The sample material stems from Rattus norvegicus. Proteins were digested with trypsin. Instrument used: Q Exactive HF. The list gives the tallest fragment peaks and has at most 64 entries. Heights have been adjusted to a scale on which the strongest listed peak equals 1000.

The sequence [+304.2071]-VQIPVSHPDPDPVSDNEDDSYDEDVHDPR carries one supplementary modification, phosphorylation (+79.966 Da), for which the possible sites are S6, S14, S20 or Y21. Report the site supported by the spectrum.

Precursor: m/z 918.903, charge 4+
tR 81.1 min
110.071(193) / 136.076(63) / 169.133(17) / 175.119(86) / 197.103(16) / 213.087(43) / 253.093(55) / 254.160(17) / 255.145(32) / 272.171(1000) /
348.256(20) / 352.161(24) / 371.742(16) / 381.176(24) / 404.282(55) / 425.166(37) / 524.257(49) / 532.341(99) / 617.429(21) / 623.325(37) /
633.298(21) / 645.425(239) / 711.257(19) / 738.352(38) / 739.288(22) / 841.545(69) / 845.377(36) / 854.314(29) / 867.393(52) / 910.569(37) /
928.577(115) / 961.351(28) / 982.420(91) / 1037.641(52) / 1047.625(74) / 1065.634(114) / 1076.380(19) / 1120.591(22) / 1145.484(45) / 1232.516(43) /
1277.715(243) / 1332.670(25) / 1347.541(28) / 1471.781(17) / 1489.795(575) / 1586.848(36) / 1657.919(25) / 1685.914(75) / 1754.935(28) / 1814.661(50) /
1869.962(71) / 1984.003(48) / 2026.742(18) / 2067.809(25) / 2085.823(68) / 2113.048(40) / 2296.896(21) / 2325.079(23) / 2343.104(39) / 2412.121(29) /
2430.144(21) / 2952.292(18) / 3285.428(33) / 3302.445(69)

y10 at 1232.516 and y11 at 1347.541 will fit S14 but will not fit S20. Compatible with y9 at 1145.484, y10 at 1232.516 and y11 at 1347.541: S14. Not compatible: Y21. b6 at 928.577, b9 at 1277.715 and b11 at 1489.795: consistent with S14, not with S6. Modification site S14, peptide [+304.2071]-VQIPVSHPDPDPVS[+79.9663]DNEDDSYDEDVHDPR.

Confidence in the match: firm
Ions assigned: 272.171: y2 | 1489.795: b11 | 1277.715: b9 | 645.425: b3 | 110.071: imm. H | 928.577: b6 | 1065.634: b7 | 532.341: b2 | 982.420: y8 | 175.119: y1 | 1685.914: b13 | 1047.625: b7-H2O | 1869.962: b15-H3PO4 | 841.545: b5 | 2085.823: y18-H3PO4 | 136.076: imm. Y | 404.282: b1 | 253.093: int HD | 867.393: y7 | 1037.641: a7 | 524.257: y4 | 1984.003: b16-H3PO4 | 1145.484: y9 | 213.087: int PD | 1232.516: y10 | 2113.048: b17-H3PO4 | 2343.104: b19-H3PO4 | 738.352: y6 | 910.569: b6-H2O | 623.325: y5 | 425.166: int PDPD | 1586.848: b12 | 255.145: y2-NH3 | 1347.541: y11 | 1754.935: b14-H3PO4 | 1657.919: a13 | 352.161: int DVH | 2430.144: b20-H3PO4 | 633.298: int PVSHPD | 617.429: a3 | 2952.292: b24-H3PO4 | 1471.781: b11-H2O | 254.160: y2-H2O